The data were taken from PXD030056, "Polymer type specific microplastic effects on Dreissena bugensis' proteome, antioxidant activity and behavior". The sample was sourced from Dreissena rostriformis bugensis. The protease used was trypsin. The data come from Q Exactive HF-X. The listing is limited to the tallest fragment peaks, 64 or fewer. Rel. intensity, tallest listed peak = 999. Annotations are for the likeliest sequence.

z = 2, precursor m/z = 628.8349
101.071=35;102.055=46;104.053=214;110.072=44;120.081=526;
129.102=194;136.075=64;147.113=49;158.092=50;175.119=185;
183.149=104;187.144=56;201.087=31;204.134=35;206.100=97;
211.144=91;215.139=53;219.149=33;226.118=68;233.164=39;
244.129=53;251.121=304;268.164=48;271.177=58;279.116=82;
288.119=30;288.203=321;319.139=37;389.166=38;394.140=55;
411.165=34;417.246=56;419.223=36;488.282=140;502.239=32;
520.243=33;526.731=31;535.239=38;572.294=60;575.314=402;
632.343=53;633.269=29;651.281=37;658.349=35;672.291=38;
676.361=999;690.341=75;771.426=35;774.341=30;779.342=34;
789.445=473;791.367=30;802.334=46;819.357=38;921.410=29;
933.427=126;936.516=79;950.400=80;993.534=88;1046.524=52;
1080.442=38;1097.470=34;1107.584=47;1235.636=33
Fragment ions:
  147.113 y(1) +K
  204.134 y(2) +G
  419.223 y(4) +SQ
  690.341 y(7) +GVD
  1046.524 y(10) +LGW
  572.294 y(11)²⁺ +P
  211.144 b(2) +IP
  129.102 y(1)-H2O
  183.149 a(2)
  101.071 imm. Q
Sequence: IPLGWGVDSQGK, probability 0.90
Formula: C57H89N15O17; Mass error: -0.7 ppm; Backbone bonds with an ion: 6 of 11; Order not fixed by the main ion series: L3-W5, G6-D8, S9-Q10
Further peaks fit a co-eluting peptide: MFDKEQNGFITSAELR, 3+, precursor 629.31. Ions: y(1) 175.119, b(2) 279.116, y(2) 288.203, b(3) 394.140, y(3) 417.246, y(4) 488.282, y(5) 575.314, b(5) 651.281, y(6) 676.361, b(6) 779.342, y(7) 789.445, y(8) 936.516, b(8) 950.400, y(9) 993.534, b(9) 1097.470, y(10) 1107.584, y(11) 1235.636